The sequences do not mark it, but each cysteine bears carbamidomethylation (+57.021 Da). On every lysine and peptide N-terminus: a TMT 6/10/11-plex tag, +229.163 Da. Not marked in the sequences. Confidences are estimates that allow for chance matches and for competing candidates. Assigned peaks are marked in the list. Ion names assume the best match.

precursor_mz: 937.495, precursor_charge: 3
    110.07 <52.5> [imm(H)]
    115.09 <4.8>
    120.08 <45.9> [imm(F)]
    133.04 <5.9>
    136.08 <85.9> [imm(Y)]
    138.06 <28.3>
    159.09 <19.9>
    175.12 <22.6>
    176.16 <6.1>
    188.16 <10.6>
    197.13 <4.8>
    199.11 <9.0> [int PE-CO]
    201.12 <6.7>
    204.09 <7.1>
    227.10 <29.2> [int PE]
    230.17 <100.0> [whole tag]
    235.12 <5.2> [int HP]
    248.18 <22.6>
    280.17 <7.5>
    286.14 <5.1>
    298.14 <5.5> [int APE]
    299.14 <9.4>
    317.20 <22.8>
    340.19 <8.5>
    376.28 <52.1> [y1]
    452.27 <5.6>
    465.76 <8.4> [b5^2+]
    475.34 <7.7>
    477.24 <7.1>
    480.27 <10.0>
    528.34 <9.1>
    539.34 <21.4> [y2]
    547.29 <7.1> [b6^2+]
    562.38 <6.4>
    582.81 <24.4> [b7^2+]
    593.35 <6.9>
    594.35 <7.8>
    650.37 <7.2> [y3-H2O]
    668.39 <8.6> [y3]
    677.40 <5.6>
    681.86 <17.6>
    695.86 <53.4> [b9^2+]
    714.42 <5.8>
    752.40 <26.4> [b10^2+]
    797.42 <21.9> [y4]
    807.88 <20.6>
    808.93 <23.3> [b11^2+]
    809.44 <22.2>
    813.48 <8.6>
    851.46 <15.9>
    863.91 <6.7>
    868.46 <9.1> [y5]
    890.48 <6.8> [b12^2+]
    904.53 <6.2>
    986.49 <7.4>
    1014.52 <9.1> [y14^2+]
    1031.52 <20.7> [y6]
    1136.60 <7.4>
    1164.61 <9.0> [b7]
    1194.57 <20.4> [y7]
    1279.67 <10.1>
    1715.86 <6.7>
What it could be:
1. RHPYFYAPELLYYAEEYK [99%]
Modified residues: only the fixed ones
Chemical formula: C131[13C]8H194N26[15N]2O34
Bond coverage: 13 of 17
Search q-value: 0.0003
Species: Felis catus
Order not shown by the fragments: R1-Y4, P8-E9

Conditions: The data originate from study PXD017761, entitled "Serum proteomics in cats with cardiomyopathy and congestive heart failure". Species of origin: Felis catus. Sample conditions: material: serum. Digestion protease: trypsin. Measurements were performed with Q Exactive as the instrument.